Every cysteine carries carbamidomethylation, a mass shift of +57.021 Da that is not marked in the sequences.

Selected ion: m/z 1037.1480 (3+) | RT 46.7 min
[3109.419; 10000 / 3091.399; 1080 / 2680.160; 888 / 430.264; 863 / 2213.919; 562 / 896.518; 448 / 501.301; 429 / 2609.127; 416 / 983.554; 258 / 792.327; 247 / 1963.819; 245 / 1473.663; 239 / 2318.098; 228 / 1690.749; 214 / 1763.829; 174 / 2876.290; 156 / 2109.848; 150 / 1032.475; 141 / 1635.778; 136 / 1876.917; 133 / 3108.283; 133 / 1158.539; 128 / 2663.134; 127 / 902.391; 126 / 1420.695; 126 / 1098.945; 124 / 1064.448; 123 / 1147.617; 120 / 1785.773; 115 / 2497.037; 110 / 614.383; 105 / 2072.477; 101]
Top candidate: TTCSEGRPSEQLQNTNCYSPNALAPVSK
How sure: very likely
PTMs: only the fixed ones; Calculated mass: 3108.4241 Da; Mass error: -0.6 ppm; Cleavages seen: 13 of 27; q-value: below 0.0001; Neutral mass: 3108.422 Da; Residues the ladder does not order: T1-R7, P8-Q11, N14-T15, P20-A22, P25-V26, S27-K28
Peak labels: 430.264 [y4]; 501.301 [y5]; 614.383 [y6]; 896.518 [y9]; 983.554 [y10]; 1420.695 [y13]; 1635.778 [y15]; 1763.829 [y16]; 1876.917 [y17]; 2318.098 [y21]; 792.327 [b7]; 902.391 [b16^2]; 1963.819 [b17]; 2213.919 [b19]; 2609.127 [b23]; 2680.160 [b24]; 2876.290 [b26]; 1785.773 [b16-18]; 2109.848 [b18-17]; 1098.945 [b19-17^2]; 2663.134 [b24-17]; 1473.663 [b27-17^2]; 3109.419 [parent]

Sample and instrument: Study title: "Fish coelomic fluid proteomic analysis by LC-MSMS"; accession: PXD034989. The protease here was trypsin. Spectrometer: timsTOF Pro.